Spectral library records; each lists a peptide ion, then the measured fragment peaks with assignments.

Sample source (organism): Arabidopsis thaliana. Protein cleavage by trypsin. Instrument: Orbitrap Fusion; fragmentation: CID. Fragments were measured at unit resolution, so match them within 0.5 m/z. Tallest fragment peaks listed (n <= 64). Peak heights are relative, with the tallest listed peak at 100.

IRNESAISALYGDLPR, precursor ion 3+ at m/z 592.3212
272.13:26% = y2;
354.81:12%;
355.13:18%;
441.25:14%;
454.24:9%;
462.60:12%;
463.19:13%;
471.81:25% = b9^2;
472.29:18%;
479.00:16%;
500.23:12% = y4;
515.62:11%;
519.27:7% = b10-H2O^2;
528.25:51% = b10^2;
528.83:23%;
531.02:11%;
535.00:24%;
535.57:22%;
551.80:10%;
554.64:12%;
556.15:14%;
557.33:100% = y5;
558.37:15% = y5+i;
562.62:8%;
565.55:24%;
566.09:23%;
566.56:19%;
570.72:13%;
571.17:9%;
571.52:17%;
572.52:12%;
573.77:25%;
574.20:17%;
574.53:8%;
575.04:54%;
575.92:16%;
576.98:18%;
579.42:9%;
580.26:11%;
580.59:14%;
581.76:18%;
582.91:36%;
583.22:23%;
583.76:31%;
585.71:10%;
601.31:7%;
609.84:16% = b11^2;
610.26:18%;
626.67:14%;
632.24:8% = y12^2;
638.30:9% = b12^2;
667.78:25%;
668.23:8%;
670.81:7%;
683.68:8%;
687.62:7%;
696.02:11% = b13^2;
720.37:48% = y6;
721.38:12% = y6+i;
743.67:13%;
752.46:37% = b14^2;
753.01:23%;
758.35:7%;
833.44:12% = y7
ID confidence: 99%

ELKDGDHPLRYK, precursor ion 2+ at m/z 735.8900
360.25:16%;
375.29:5%;
409.07:6%;
416.32:6%;
476.09:5%;
486.08:8% = b4;
522.18:5%;
581.85:7%;
601.95:5%;
603.95:5%;
614.39:5%;
614.86:15% = y10^2;
621.15:13%;
621.66:5%;
622.07:13%;
630.18:5%;
638.22:11%;
640.20:9% = b6-H2O;
649.71:13%;
653.79:5%;
658.30:18% = b6;
660.77:8%;
662.76:19%;
663.28:7%;
668.72:7%;
670.63:5%;
671.45:39% = y11^2;
672.19:9%;
678.25:8%;
678.74:18%;
679.23:23%;
681.87:11%;
682.83:7%;
683.20:32%;
683.61:7%;
684.13:5%;
685.31:5%;
686.84:7%;
691.34:7%;
692.09:6%;
699.54:11%;
700.06:28%;
700.58:6%;
701.19:7%;
702.94:9%;
703.44:11%;
703.75:6%;
705.76:5%;
716.86:6%;
717.41:23%;
717.93:49%;
718.32:35%;
718.81:5%;
719.28:19%;
723.11:5%;
723.99:6%;
726.92:100% = precursor-H2O^2;
727.44:33%;
795.24:6% = b7;
813.58:33% = y6;
814.35:9%;
814.71:5%;
873.74:6%;
985.51:19% = y8
ID confidence: 99%